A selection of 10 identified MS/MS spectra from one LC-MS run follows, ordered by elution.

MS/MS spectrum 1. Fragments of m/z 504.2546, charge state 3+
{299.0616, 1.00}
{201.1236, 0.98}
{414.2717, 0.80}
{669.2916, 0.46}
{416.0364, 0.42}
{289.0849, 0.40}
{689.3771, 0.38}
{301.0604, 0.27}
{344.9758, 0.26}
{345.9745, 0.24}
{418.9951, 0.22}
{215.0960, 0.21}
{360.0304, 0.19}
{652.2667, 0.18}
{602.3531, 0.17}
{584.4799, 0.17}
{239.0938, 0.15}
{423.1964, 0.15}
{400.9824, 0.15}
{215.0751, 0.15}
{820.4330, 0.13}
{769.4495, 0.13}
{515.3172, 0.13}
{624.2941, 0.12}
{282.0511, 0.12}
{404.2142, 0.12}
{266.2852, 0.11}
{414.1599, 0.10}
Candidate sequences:
* DLGHNDK[Acetyl]SSTPGLK: high, 90%
Formula: C63H103N19O24
Matched intensity: 35%
Cleavages seen: 6 of 13
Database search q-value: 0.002
Protein: Transducin-like enhancer protein 3 (TLE3, Q04726)
Order taken from the database: D1-H4, N5-D6, P11-K14
Annotated peaks:
y4	414.2717
y5	515.3172
y6	602.3531
y7	689.3771
b4	423.1964
b6	652.2667
a2	201.1236

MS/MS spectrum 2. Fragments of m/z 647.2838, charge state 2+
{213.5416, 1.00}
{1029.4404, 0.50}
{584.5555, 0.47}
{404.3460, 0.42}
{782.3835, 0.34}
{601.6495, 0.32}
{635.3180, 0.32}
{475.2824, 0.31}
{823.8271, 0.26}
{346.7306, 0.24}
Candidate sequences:
* YTC[Carbamidomethyl]SFC[Carbamidomethyl]GK[Acetyl]TK: high, 85%
Formula: C55H84N14O18S2
Matched intensity: 35%
Cleavages seen: 4 of 9
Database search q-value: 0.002
Order taken from the database: Y1-T2, C3-S4, G7-K10
Annotated peaks:
y4	475.2824
y5	635.3180
y6	782.3835
y8	1029.4404

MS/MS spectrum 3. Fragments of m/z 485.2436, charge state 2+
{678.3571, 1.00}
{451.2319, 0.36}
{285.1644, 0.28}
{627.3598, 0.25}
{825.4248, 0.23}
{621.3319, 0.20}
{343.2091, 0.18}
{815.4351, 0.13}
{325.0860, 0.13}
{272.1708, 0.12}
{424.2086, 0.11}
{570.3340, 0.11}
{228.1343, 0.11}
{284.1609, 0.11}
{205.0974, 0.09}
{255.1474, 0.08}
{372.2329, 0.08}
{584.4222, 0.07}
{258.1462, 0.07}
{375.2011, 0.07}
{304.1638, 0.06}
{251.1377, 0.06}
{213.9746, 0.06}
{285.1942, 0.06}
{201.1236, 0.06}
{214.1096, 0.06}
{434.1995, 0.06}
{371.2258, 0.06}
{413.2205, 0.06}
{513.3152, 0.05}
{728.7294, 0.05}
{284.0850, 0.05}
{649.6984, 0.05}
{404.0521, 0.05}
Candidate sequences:
* SGFGK[Acetyl]FER: very high, 99%
Formula: C44H64N12O13
Matched intensity: 49%
Cleavages seen: 5 of 7
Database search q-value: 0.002
Protein: ATP-dependent RNA helicase DDX3X (DDX3X, O00571)
Order taken from the database: S1-G2, E7-R8
Annotated peaks:
y2	304.1638
y3	451.2319
y4	621.3319
y5	678.3571
y6	825.4248
y6²⁺	413.2205
y3-NH3	434.1995
int(GF)	205.0974
int(GK[Acetyl])	228.1343
int(FGK[Acetyl])	375.2011

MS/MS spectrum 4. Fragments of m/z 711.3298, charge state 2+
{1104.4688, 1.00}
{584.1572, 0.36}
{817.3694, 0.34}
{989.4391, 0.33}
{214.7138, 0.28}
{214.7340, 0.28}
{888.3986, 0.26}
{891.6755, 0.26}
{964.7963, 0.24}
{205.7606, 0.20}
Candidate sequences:
* FK[Acetyl]DTAYC[Carbamidomethyl]ATFR: high, 85%
Formula: C64H92N16O19S
Matched intensity: 54%
Cleavages seen: 4 of 10
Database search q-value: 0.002
Protein: U3 small nucleolar RNA-associated protein 15 homolog (UTP15, Q8TED0)
Order taken from the database: F1-K2, Y6-R11
Annotated peaks:
y6	817.3694
y7	888.3986
y8	989.4391
y9	1104.4688

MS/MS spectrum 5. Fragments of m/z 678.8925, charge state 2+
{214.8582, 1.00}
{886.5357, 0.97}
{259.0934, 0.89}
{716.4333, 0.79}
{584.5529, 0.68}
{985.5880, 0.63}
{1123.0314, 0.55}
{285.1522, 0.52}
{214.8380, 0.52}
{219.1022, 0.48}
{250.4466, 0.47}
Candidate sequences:
* EELVK[Acetyl]NLGTIAK: high, 90%
Formula: C60H105N15O20
Matched intensity: 44%
Cleavages seen: 4 of 11
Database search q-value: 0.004
Protein: Endoplasmin (HSP90B1, P14625)
Order taken from the database: N6-K12
Annotated peaks:
y7	716.4333
y8	886.5357
y9	985.5880
b2	259.0934

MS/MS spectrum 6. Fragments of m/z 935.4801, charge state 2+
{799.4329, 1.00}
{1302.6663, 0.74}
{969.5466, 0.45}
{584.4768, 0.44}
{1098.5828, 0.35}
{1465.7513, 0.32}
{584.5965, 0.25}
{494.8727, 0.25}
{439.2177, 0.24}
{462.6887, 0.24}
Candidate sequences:
* GIYAYGFEK[Acetyl]PSAIQQR: high, 90%
Formula: C86H128N22O25
Matched intensity: 67%
Cleavages seen: 5 of 15
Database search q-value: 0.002
Order taken from the database: G1-A4, G6-F7, P10-R16
Annotated peaks:
y7	799.4329
y8	969.5466
y9	1098.5828
y11	1302.6663
y12	1465.7513

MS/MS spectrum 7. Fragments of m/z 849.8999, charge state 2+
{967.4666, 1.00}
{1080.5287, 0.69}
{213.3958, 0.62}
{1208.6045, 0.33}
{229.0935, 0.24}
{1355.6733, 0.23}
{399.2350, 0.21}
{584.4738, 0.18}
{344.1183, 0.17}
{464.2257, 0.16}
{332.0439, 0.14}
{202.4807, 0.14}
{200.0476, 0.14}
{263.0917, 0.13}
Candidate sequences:
* NNDFQLGK[Acetyl]EFSMAR: high, 90%
Formula: C73H111N21O24S
Matched intensity: 49%
Cleavages seen: 5 of 13
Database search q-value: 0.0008
Protein: Inhibitor of growth protein 3 (ING3, Q9NXR8)
Order taken from the database: Q5-L6, G7-F10, S11-R14
Annotated peaks:
y4	464.2257
y8	967.4666
y10	1208.6045
y11	1355.6733
b2	229.0935
b3	344.1183

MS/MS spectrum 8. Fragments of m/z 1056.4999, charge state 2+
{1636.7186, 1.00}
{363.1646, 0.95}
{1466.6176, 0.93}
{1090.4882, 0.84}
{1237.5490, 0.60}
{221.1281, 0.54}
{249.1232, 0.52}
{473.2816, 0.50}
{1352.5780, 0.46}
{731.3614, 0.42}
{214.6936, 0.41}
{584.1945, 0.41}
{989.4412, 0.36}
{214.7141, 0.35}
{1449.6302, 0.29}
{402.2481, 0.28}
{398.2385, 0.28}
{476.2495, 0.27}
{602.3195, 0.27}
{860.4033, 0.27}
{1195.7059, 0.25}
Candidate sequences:
* TFNIK[Acetyl]NDFTEEEEAQVR: very high, 99%
Formula: C91H138N24O34
Matched intensity: 86%
Cleavages seen: 13 of 16
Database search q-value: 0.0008
Protein: S-phase kinase-associated protein 1 (SKP1, P63208)
Order taken from the database: T1-F2, Q15-R17
Annotated peaks:
y3	402.2481
y4	473.2816
y5	602.3195
y6	731.3614
y7	860.4033
y8	989.4412
y9	1090.4882
y10	1237.5490
y11	1352.5780
y12	1466.6176
y13	1636.7186
b2	249.1232
b3	363.1646
b4	476.2495
y12-NH3	1449.6302
a2	221.1281
int(NIK[Acetyl])	398.2385

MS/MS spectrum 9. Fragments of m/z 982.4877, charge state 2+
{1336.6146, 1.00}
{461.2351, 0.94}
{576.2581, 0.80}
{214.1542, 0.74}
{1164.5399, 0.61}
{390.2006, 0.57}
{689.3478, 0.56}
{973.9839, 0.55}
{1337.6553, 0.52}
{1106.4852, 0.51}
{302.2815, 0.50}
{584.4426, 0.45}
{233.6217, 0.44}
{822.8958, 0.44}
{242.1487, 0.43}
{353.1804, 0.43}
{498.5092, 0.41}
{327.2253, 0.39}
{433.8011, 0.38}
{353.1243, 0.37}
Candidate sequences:
* QIESK[Acetyl]TAFQEALDAAGDK: high, 90%
Formula: C84H134N22O32
Matched intensity: 60%
Cleavages seen: 7 of 17
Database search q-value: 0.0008
Protein: Thioredoxin (TXN, P10599)
Order taken from the database: Q1-I2, E3-K5, T6-A7, F8-A11, A15-K18
Annotated peaks:
y4	390.2006
y5	461.2351
y6	576.2581
y7	689.3478
y11	1164.5399
y13	1336.6146
b2	242.1487
b3-H2O	353.1804
a2	214.1542
p-NH3²⁺	973.9839

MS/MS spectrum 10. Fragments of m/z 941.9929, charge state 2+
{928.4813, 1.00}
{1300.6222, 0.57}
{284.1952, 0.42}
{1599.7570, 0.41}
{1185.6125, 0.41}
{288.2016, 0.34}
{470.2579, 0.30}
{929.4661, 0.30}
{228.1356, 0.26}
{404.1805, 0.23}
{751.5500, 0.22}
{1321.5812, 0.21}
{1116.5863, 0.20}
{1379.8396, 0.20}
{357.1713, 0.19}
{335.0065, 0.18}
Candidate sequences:
* LK[Acetyl]GEIDASVPELEGDLR: high, 90%
Formula: C81H135N21O30
Matched intensity: 63%
Cleavages seen: 6 of 16
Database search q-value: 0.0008
Protein: Neuroblast differentiation-associated protein AHNAK (AHNAK, Q09666)
Order taken from the database: L1-K2, G3-E4, A7-V9, P10-D15, L16-R17
Annotated peaks:
y2	288.2016
y8	928.4813
y11	1185.6125
y12	1300.6222
y15	1599.7570
b2	284.1952
b4	470.2579

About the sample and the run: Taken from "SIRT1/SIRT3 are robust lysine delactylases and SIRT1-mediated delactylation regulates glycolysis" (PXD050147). The sample derives from Homo sapiens. HepG2 cell lysates were digested in solution with trypsin. Peptides were enriched with pan anti-Kla or pan anti-Kac antibody beads in NETN buffer, eluted with 0.1% TFA, and analysed label-free on a Q Exactive HF. Sample conditions: strain: HepG2; material: cells; health: hepatoblastoma; genotype: wild type; extract: lysine acetylation peptide enrichment (pan anti-Kac). Proteolysis was carried out with trypsin. Fragmentation by HCD; spectra measured on Q Exactive HF.